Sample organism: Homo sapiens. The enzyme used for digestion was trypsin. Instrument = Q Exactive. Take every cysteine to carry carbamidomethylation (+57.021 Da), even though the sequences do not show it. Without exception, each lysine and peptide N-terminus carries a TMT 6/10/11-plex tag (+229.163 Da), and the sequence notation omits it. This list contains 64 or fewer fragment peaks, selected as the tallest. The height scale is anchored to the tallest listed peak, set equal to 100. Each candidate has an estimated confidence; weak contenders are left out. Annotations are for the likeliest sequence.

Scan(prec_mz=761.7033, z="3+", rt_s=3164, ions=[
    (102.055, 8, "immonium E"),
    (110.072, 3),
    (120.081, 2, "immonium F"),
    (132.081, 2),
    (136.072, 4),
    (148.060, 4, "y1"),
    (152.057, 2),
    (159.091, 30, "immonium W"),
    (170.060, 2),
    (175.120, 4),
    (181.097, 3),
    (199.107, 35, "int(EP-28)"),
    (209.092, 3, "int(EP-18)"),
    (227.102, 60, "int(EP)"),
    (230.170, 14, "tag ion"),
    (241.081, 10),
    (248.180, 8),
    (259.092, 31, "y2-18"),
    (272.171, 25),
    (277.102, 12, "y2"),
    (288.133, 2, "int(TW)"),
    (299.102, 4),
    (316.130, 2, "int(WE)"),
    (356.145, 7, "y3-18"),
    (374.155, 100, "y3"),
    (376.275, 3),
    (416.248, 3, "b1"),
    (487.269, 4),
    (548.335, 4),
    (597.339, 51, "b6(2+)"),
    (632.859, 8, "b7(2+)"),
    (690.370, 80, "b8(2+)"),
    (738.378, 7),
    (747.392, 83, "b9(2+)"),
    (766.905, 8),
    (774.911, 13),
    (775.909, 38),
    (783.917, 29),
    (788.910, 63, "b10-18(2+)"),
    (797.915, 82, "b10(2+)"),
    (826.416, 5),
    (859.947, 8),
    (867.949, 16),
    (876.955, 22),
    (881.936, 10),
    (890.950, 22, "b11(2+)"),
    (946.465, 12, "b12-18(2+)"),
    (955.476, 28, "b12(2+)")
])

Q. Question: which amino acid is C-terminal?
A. E = glutamate.

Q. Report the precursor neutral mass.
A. Subtract 1.00728 from the m/z and multiply the result by 3: 2282.088 Da.

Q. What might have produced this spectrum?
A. WKGFTDADNTWEPEE - confident, 99%

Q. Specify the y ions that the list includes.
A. y1, y2 and y3.

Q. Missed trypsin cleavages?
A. 1 in total, after K2.